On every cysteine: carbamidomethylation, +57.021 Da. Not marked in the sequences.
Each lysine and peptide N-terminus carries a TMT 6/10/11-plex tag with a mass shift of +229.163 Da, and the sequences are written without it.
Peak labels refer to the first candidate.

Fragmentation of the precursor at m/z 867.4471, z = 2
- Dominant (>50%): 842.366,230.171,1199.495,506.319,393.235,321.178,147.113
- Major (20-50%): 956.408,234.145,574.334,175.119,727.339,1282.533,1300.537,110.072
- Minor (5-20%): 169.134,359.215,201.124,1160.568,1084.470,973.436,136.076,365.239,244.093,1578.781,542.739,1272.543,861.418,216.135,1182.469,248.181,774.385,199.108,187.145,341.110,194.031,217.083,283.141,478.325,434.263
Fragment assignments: y1 at 175.12, whole tag at 230.17, b1 at 359.22, y5 at 574.33, b5 at 774.39, b6 at 861.42, b9 at 1160.57
Interpretation: EQSAESLADASLQR
Certainty: fairly confident
Runners-up: none
Chemical formula: C68[13C]4H121N20[15N]O28; Theoretical neutral mass: 1732.8794 Da; Share of listed intensity explained: 20%; Bonds covered: 5 of 13; Protein match: TIM2 protein (timeout, Q9NAX2); Protein positions: 227-240; Species: Drosophila melanogaster

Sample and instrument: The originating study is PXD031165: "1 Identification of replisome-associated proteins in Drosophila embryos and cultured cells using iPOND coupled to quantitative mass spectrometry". Material from Drosophila melanogaster was analysed. Conditions of this sample: extract: iPOND streptavidin pull-down of EdU-labelled nascent chromatin; multiplexed conditions: EdU pulse and thymidine chase replicates. enzyme=trypsin. Method used for fragmentation: HCD.